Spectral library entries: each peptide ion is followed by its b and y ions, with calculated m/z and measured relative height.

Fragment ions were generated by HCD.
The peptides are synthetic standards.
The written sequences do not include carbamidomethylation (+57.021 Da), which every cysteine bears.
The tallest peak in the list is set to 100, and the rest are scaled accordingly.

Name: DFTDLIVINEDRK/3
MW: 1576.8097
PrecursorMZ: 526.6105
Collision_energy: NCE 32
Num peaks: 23
147.113 7 y1
152.111 2 y2 2+
263.103 32 b2
303.214 22 y2
331.167 16 y5 2+
364.150 6 b3
387.709 13 y6 2+
418.241 13 y3
437.243 23 y7 2+
479.177 4 b4
493.785 27 y8 2+
547.283 16 y4
550.327 25 y9 2+
592.261 4 b5
607.841 23 y10 2+
658.364 66 y11 2+
661.326 85 y5
705.345 1 b6
731.899 1 y12 2+
774.410 94 y6
873.479 100 y7
986.563 25 y8
1099.647 4 y9

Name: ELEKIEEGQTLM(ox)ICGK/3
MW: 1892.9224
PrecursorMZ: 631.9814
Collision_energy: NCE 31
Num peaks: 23
147.113 9 y1
204.134 31 y2
243.134 14 b2
312.646 2 y5 2+
364.165 69 y3
369.188 13 y6 2+
372.177 9 b3
419.712 9 y7 2+
477.249 48 y4
500.271 14 b4
579.288 3 b10 2+
613.356 7 b5
624.284 100 y5
737.368 53 y6
742.398 11 b6
761.884 3 y13 2+
826.405 7 y14 2+
838.416 55 y7
871.441 6 b7
928.462 9 b8
1023.496 4 y9
1056.521 8 b9
1157.568 3 b10

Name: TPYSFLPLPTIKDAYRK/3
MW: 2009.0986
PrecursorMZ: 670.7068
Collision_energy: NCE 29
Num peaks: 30
147.113 3 y1
199.108 49 b2
303.214 1 y2
362.171 21 b3
390.722 6 y6 2+
447.264 6 y7 2+
449.203 15 b4
466.277 3 y3
497.788 2 y8 2+
537.314 25 y4
546.314 80 y9 2+
596.271 7 b5
602.856 6 y10 2+
651.382 100 y11 2+
707.924 31 y12 2+
709.356 21 b6
737.403 1 b13 2+
780.436 17 y6
781.459 26 y13 2+
806.408 2 b7
824.975 39 y14 2+
893.520 6 y7
906.506 27 y15 2+
919.492 6 b8
955.033 2 y16 2+
994.568 5 y8
1091.621 27 y9
1117.593 1 b10
1204.705 3 y10
1301.758 15 y11

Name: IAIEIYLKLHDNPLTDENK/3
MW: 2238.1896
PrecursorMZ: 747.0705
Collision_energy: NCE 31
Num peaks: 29
147.113 14 y1
185.128 100 b2
261.156 31 y2
298.213 24 b3
390.198 16 y3
408.709 10 y7 2+
427.255 43 b4
505.225 16 y4
540.339 6 b5
591.773 10 y10 2+
606.273 20 y5
648.315 12 y11 2+
655.379 9 b11 2+
703.403 9 b6
712.362 29 y12 2+
719.357 9 y6
768.904 32 y13 2+
816.410 40 y7
850.436 68 y14 2+
906.978 55 y15 2+
930.453 26 y8
971.499 71 y16 2+
990.028 2 b17 2+
1028.042 45 y17 2+
1045.480 19 y9
1063.560 23 y18 2+
1182.539 27 y10
1295.623 16 y11
1423.718 6 y12